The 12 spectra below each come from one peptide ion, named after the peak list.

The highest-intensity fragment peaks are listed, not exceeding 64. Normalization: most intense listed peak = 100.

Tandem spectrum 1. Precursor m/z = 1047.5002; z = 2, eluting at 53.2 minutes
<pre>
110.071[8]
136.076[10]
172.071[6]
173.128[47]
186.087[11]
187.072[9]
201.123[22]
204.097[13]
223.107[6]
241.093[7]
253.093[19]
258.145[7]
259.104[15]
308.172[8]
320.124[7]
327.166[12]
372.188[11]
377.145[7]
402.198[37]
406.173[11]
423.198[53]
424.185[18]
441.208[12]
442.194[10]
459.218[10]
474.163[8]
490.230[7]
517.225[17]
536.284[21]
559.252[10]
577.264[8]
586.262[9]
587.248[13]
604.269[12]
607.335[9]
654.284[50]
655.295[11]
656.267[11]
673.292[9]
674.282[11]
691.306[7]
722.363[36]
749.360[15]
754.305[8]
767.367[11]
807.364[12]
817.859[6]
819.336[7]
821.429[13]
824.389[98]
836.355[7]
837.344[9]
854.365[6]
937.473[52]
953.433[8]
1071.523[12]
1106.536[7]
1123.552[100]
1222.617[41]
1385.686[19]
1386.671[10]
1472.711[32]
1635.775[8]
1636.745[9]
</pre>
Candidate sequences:
1. SIGNSYSYVWIGLHDPTQG, probability 0.99
Fragment ions: 110.071 = imm. H, 136.076 = imm. Y, 172.071 = GN internal, 173.128 = a2, 186.087 = y2-H2O, 187.072 = y2-NH3, 201.123 = b2, 204.097 = y2, 241.093 = GNS-H2O internal, 253.093 = HD internal, 258.145 = b3, 259.104 = GNS internal, 308.172 = GLH internal, 327.166 = PTQ internal, 372.188 = b4, 402.198 = y4, 423.198 = GLHD internal, 441.208 = b5-H2O, 442.194 = b5-NH3, 459.218 = b5, 517.225 = y5, 604.269 = b6-H2O, 654.284 = y6, 691.306 = b7-H2O, 749.360 = y7-H2O, 767.367 = y7, 807.364 = y8-NH3, 824.389 = y8, 854.365 = b8-H2O, 937.473 = y9, 953.433 = b9-H2O, 1106.536 = y10-NH3, 1123.552 = y10, 1222.617 = y11, 1385.686 = y12, 1472.711 = y13, 1635.775 = y14

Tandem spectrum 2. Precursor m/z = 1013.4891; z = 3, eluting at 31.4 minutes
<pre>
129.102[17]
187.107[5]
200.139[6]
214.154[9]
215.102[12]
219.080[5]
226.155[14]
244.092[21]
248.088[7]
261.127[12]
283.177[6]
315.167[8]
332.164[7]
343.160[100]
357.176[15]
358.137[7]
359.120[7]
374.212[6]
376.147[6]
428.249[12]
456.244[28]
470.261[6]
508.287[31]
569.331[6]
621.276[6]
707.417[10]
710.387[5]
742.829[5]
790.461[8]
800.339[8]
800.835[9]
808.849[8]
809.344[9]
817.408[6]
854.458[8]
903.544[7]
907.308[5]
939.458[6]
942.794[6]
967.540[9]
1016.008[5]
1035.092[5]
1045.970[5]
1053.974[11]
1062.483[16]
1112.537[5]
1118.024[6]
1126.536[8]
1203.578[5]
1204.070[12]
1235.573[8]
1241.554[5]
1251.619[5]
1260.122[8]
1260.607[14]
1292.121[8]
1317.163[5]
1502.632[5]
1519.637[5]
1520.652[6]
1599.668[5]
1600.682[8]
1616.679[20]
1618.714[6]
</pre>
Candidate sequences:
1. VDQIIM[Oxidation]AKPAGGPKPPSGKKDWDDDQND, probability 0.90
Fragment ions: 187.107 = a2, 200.139 = AK internal, 215.102 = b2, 219.080 = M[Oxidation]A internal, 226.155 = KP internal, 244.092 = DQ internal, 248.088 = y2, 261.127 = IM[Oxidation] internal, 283.177 = GPK internal, 315.167 = a3, 332.164 = IM[Oxidation]A internal, 343.160 = b3, 357.176 = DQI internal, 358.137 = y3-H2O, 359.120 = y3-NH3, 374.212 = IIM[Oxidation] internal, 376.147 = y3, 428.249 = a4, 456.244 = b4, 470.261 = DQII internal, 508.287 = PAGGPK internal, 569.331 = b5, 800.339 = y14-NH3(2+), 800.835 = y14-NH3(2+) 13C, 808.849 = y14(2+), 809.344 = y14(2+) 13C, 907.308 = y7, 1053.974 = y20-NH3(2+), 1062.483 = y20(2+), 1118.024 = y21-NH3(2+), 1126.536 = y21(2+), 1203.578 = y23-CH4SO(2+), 1204.070 = y23-CH4SO(2+) 13C, 1235.573 = y23(2+), 1260.122 = y24-CH4SO(2+), 1292.121 = y24(2+), 1502.632 = y13-NH3, 1519.637 = y13, 1520.652 = y13 13C, 1599.668 = y14-NH3, 1600.682 = y14-NH3 13C, 1616.679 = y14

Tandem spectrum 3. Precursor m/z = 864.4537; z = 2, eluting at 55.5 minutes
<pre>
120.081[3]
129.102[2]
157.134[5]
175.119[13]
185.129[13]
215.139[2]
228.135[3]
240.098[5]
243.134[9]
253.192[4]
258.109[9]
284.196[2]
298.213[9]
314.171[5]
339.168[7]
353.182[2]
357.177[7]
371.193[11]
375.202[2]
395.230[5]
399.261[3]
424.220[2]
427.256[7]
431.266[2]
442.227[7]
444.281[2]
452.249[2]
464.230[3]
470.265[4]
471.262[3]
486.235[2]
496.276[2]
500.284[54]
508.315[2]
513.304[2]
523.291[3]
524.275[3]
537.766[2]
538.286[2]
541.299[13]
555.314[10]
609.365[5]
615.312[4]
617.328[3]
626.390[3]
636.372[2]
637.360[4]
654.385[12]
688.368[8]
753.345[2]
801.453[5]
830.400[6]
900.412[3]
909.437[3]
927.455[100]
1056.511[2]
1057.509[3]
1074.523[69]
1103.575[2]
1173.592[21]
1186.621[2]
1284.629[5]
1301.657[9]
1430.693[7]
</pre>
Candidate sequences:
1. LAIEQVFPSQDPLDR, probability 0.99
Fragment ions: 120.081 = imm. F, 157.134 = a2, 175.119 = y1, 185.129 = b2, 215.139 = IE-CO internal, 228.135 = QV internal, 240.098 = EQ-H2O internal, 243.134 = IE internal, 258.109 = EQ internal, 298.213 = b3, 314.171 = AIE internal, 339.168 = EQV-H2O internal, 353.182 = IEQ-H2O internal, 357.177 = EQV internal, 371.193 = IEQ internal, 375.202 = QVF internal, 399.261 = a4, 427.256 = b4, 442.227 = AIEQ internal, 464.230 = y8(2+), 470.265 = IEQV internal, 500.284 = y4, 537.766 = y9(2+), 538.286 = b5-NH3, 555.314 = b5, 615.312 = y5, 626.390 = a6, 636.372 = b6-H2O, 637.360 = b6-NH3, 654.385 = b6, 801.453 = b7, 830.400 = y7, 909.437 = y8-H2O, 927.455 = y8, 1056.511 = y9-H2O, 1057.509 = y9-H2O 13C, 1074.523 = y9, 1173.592 = y10, 1284.629 = y11-NH3, 1301.657 = y11, 1430.693 = y12

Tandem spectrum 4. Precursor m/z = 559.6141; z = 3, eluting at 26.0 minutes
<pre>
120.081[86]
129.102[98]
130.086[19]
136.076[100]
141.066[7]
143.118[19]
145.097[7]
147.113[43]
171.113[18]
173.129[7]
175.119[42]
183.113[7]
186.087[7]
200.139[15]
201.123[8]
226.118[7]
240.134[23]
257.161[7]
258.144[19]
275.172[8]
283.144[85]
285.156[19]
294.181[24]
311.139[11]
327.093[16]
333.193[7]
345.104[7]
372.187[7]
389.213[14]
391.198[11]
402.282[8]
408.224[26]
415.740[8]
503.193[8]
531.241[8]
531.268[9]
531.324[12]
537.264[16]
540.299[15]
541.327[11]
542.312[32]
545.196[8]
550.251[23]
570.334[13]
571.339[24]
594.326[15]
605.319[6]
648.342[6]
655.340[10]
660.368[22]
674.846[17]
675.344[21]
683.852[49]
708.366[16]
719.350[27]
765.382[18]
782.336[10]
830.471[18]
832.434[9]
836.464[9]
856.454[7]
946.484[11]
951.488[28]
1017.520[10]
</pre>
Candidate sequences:
1. FYGTEKDKNSVNFK, probability 0.99
Fragment ions: 120.081 = imm. F, 129.102 = y1-H2O, 130.086 = y1-NH3, 136.076 = imm. Y, 147.113 = y1, 240.134 = EK-H2O internal, 258.144 = EK internal, 283.144 = a2, 294.181 = y2, 311.139 = b2, 391.198 = y3-NH3, 408.224 = y3, 540.299 = y9(2+), 594.326 = y5, 655.340 = y11(2+), 674.846 = y12-H2O(2+), 675.344 = y12-NH3(2+), 683.852 = y12(2+), 708.366 = y6, 765.382 = y13(2+), 836.464 = y7, 951.488 = y8

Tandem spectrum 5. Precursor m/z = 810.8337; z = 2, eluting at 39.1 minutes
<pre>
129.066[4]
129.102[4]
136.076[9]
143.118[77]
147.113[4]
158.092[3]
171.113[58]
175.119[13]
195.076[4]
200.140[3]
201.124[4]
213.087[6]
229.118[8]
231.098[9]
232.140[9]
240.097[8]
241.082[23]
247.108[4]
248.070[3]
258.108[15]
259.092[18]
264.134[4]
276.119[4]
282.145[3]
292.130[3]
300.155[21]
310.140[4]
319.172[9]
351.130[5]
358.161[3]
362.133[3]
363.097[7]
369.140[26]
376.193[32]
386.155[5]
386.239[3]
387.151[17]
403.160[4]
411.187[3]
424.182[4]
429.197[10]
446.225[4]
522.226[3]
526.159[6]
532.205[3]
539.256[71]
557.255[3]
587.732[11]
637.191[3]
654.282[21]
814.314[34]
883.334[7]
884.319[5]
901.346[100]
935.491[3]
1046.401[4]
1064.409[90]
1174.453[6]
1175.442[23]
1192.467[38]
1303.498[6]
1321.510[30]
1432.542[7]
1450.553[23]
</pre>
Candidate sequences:
1. AVEEQYSC[Carbamidomethyl]DYGSGR, probability 0.99
Fragment ions: 136.076 = imm. Y, 143.118 = a2, 158.092 = y1-NH3, 171.113 = b2, 175.119 = y1, 201.124 = VE-CO internal, 229.118 = VE internal, 231.098 = EE-CO internal, 232.140 = y2, 240.097 = EQ-H2O internal, 241.082 = EE-H2O internal, 248.070 = SC[Carbamidomethyl] internal, 258.108 = EQ internal, 259.092 = EE internal, 264.134 = QY-CO internal, 282.145 = b3-H2O, 292.130 = QY internal, 300.155 = b3, 319.172 = y3, 358.161 = VEE internal, 363.097 = SC[Carbamidomethyl]D internal, 369.140 = EEQ-H2O internal, 376.193 = y4, 387.151 = EEQ internal, 411.187 = b4-H2O, 429.197 = b4, 522.226 = y5-NH3, 526.159 = YSC[Carbamidomethyl]D internal, 539.256 = y5, 557.255 = b5, 587.732 = y10-H2O(2+), 654.282 = y6, 814.314 = y7, 883.334 = y8-H2O, 884.319 = y8-NH3, 901.346 = y8, 1046.401 = y9-H2O, 1064.409 = y9, 1174.453 = y10-H2O, 1175.442 = y10-NH3, 1192.467 = y10, 1303.498 = y11-H2O, 1321.510 = y11, 1432.542 = y12-H2O, 1450.553 = y12

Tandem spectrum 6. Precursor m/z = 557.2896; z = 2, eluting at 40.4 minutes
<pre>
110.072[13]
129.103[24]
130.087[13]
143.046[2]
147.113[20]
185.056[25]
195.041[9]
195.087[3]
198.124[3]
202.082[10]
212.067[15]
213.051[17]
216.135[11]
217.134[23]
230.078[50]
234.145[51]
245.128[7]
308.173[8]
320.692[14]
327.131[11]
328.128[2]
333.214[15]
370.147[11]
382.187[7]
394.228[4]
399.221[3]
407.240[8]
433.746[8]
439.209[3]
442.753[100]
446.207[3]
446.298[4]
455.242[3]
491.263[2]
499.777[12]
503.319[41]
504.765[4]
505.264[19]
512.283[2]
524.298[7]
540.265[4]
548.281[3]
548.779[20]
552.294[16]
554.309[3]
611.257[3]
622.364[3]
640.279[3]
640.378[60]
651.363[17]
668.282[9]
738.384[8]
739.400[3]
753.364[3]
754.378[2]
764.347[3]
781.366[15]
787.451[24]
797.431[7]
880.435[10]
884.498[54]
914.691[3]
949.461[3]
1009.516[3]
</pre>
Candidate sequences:
1. DNPFHGIVSK, probability 0.99
Fragment ions: 110.072 = imm. H, 129.103 = y1-H2O, 130.087 = y1-NH3, 147.113 = y1, 195.087 = HG internal, 202.082 = a2, 212.067 = b2-H2O, 213.051 = b2-NH3, 216.135 = y2-H2O, 217.134 = PF-CO internal, 230.078 = b2, 234.145 = y2, 245.128 = PF internal, 308.173 = HGI internal, 320.692 = y6(2+), 327.131 = b3, 333.214 = y3, 382.187 = PFH internal, 394.228 = y7(2+), 407.240 = HGIV internal, 433.746 = y8-H2O(2+), 439.209 = PFHG internal, 442.753 = y8(2+), 446.298 = y4, 455.242 = FHGI internal, 491.263 = y9-NH3(2+), 499.777 = y9(2+), 503.319 = y5, 548.281 = parent-H2O(2+), 548.779 = parent-NH3(2+), 552.294 = PFHGI internal, 611.257 = b5, 622.364 = y6-H2O, 640.378 = y6, 651.363 = PFHGIV internal, 668.282 = b6, 781.366 = b7, 787.451 = y7, 880.435 = b8, 884.498 = y8, 949.461 = b9-H2O

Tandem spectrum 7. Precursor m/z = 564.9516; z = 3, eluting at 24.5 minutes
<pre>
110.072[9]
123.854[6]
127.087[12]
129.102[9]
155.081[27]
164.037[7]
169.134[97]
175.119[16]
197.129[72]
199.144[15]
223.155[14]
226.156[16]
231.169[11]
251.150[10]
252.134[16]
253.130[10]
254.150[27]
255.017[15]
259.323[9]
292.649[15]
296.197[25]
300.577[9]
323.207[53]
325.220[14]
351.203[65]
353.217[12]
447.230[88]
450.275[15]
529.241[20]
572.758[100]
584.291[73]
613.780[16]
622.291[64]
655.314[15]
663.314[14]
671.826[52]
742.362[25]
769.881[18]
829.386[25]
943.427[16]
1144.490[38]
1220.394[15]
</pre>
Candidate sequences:
1. PGPVVVSNNSSAHGSQR, probability 0.99
Fragment ions: 110.072 = imm. H, 127.087 = a2, 155.081 = b2, 169.134 = PV-CO internal, 175.119 = y1, 197.129 = PV internal, 199.144 = VV internal, 252.134 = b3, 254.150 = GPV internal, 292.649 = y5(2+), 296.197 = PVV internal, 323.207 = a4, 351.203 = b4, 353.217 = GPVV internal, 447.230 = y4, 450.275 = b5, 529.241 = y10(2+), 572.758 = y11(2+), 584.291 = y5, 613.780 = y12-NH3(2+), 622.291 = y12(2+), 655.314 = y6, 663.314 = y13-NH3(2+), 671.826 = y13(2+), 742.362 = y7, 769.881 = y15(2+), 829.386 = y8, 943.427 = y9, 1144.490 = y11

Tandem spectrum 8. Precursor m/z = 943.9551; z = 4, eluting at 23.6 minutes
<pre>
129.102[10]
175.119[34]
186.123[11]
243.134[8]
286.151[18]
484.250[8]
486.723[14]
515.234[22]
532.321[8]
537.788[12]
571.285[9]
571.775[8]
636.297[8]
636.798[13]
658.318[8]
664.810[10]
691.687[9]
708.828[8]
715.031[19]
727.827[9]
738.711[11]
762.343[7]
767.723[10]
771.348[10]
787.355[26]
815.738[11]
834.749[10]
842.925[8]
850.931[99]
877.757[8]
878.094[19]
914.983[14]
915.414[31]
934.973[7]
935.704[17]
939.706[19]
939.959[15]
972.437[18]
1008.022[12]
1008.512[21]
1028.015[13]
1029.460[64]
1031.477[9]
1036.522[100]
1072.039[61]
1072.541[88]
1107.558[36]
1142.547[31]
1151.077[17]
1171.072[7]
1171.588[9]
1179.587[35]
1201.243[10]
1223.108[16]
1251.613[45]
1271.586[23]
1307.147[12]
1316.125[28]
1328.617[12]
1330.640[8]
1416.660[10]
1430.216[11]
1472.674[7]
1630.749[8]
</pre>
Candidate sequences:
1. REPTSSEQGGLEGSGSAAGEGKPALSEEERQEQTKR, probability 0.99
Fragment ions: 175.119 = y1, 186.123 = GK internal, 243.134 = LE internal, 286.151 = b2, 484.250 = b4, 486.723 = b9(2+), 515.234 = b10(2+), 532.321 = y4, 537.788 = y8(2+), 571.285 = b5, 571.775 = b11(2+), 636.297 = b12(2+), 658.318 = b6, 664.810 = b13(2+), 715.031 = y19(3+), 727.827 = b15-H2O(2+), 738.711 = y20(3+), 767.723 = y21(3+), 771.348 = b16-H2O(2+), 787.355 = b7, 815.738 = y23(3+), 834.749 = y24(3+), 850.931 = y14(2+), 877.757 = y25(3+), 878.094 = y25(3+) 13C, 914.983 = y15(2+), 915.414 = b8, 934.973 = y16-NH3(2+), 939.706 = parent-NH3(4+), 939.959 = parent-NH3(4+) 13C, 972.437 = b9, 1008.022 = y17(2+), 1028.015 = y18-NH3(2+), 1029.460 = b10, 1036.522 = y18(2+), 1072.039 = y19(2+), 1072.541 = y19(2+) 13C, 1107.558 = y20(2+), 1142.547 = b11, 1151.077 = y21(2+), 1171.072 = y22-NH3(2+), 1179.587 = y22(2+), 1223.108 = y23(2+), 1251.613 = y24(2+), 1271.586 = b12, 1307.147 = y25-H2O(2+), 1316.125 = y25(2+), 1328.617 = b13, 1472.674 = b15, 1630.749 = b17

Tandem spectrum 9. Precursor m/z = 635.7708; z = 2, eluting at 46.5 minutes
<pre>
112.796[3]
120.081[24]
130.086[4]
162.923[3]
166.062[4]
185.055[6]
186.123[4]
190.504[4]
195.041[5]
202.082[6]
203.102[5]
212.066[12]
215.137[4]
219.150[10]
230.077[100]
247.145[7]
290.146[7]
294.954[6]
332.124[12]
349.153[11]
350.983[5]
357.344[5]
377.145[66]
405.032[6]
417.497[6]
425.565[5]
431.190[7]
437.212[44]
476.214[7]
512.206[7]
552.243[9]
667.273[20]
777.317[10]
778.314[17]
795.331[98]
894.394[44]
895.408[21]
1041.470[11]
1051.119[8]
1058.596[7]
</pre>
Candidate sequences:
1. DNFVQN[Deamidated]DFRD, probability 0.99
Fragment ions: 120.081 = imm. F, 202.082 = a2, 212.066 = b2-H2O, 219.150 = FV-CO internal, 230.077 = b2, 247.145 = FV internal, 290.146 = y2, 349.153 = a3, 377.145 = b3, 437.212 = y3, 476.214 = b4, 552.243 = y4, 667.273 = y5, 777.317 = y6-H2O, 778.314 = y6-NH3, 795.331 = y6, 894.394 = y7, 1041.470 = y8

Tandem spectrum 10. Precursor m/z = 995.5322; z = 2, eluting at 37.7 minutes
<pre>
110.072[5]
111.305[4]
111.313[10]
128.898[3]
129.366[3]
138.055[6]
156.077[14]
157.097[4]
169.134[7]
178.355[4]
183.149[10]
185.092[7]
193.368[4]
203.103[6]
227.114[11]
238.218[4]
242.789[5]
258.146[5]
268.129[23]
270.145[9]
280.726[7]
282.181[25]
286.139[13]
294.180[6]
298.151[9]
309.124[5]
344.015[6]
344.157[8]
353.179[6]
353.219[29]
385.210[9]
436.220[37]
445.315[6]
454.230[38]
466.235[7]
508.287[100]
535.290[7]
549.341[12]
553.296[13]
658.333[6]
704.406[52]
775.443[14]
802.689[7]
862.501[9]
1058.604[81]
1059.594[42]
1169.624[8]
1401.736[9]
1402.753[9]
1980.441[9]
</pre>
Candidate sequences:
1. TTTVSVSQQPVSAPVPIAAH, probability 0.90
Fragment ions: 110.072 = imm. H, 156.077 = y1, 185.092 = b2-H2O, 203.103 = b2, 227.114 = y2, 258.146 = VSA internal, 282.181 = PIA internal, 286.139 = b3-H2O, 294.180 = PVP internal, 298.151 = y3, 344.157 = SQQ internal, 353.219 = PIAA internal, 385.210 = b4-H2O, 508.287 = y5, 549.341 = PVPIAA internal, 658.333 = b7-H2O, 704.406 = y7, 775.443 = y8, 1058.604 = y11, 1169.624 = y12-NH3, 1401.736 = y14

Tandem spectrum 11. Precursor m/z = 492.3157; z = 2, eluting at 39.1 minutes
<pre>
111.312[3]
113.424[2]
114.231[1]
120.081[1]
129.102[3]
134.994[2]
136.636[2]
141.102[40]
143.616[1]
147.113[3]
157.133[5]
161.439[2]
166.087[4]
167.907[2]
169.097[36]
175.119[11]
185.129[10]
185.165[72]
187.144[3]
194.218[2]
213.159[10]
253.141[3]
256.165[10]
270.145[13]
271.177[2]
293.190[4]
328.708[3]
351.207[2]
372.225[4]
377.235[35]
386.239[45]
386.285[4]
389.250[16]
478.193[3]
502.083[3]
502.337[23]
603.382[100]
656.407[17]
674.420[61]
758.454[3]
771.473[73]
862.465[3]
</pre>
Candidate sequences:
1. VIPATLTIR, probability 0.99
Fragment ions: 141.102 = PA-CO internal, 169.097 = PA internal, 175.119 = y1, 185.165 = a2, 213.159 = b2, 270.145 = PAT internal, 271.177 = y2-NH3, 293.190 = y5-H2O(2+), 328.708 = y6-H2O(2+), 372.225 = y3-NH3, 377.235 = y7-H2O(2+), 386.239 = y7(2+), 389.250 = y3, 502.337 = y4, 603.382 = y5, 656.407 = y6-H2O, 674.420 = y6, 771.473 = y7

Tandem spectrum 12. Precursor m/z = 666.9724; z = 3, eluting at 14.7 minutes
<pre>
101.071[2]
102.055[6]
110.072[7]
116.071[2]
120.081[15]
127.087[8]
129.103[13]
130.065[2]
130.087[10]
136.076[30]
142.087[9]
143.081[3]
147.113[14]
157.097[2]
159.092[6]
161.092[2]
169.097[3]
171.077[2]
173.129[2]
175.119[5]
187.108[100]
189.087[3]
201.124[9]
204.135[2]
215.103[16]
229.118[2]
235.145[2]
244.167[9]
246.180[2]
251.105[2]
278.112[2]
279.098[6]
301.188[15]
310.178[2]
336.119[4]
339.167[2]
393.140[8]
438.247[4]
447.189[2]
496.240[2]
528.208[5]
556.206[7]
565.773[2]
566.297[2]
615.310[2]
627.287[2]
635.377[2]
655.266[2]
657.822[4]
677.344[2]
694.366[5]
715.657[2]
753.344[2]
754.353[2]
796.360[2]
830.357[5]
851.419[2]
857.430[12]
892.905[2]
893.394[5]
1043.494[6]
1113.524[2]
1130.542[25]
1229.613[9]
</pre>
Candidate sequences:
1. DVGGYN[Deamidated]YVSWYQQHPGK, probability 0.99
Fragment ions: 101.071 = imm. Q, 110.072 = imm. H, 129.103 = y1-H2O, 130.087 = y1-NH3, 136.076 = imm. Y, 147.113 = y1, 157.097 = VG internal, 159.092 = imm. W, 187.108 = a2, 204.135 = y2, 215.103 = b2, 251.105 = YN[Deamidated]-CO internal, 278.112 = GGY internal, 279.098 = YN[Deamidated] internal, 301.188 = y3, 336.119 = GYN[Deamidated] internal, 393.140 = GGYN[Deamidated] internal, 438.247 = y4, 565.773 = y9(2+), 615.310 = y10(2+), 677.344 = y6-NH3, 694.366 = y6, 754.353 = y12(2+), 857.430 = y7, 892.905 = y15(2+), 1113.524 = y9-NH3, 1130.542 = y9, 1229.613 = y10

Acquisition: organism=Homo sapiens. Dissociation method: HCD.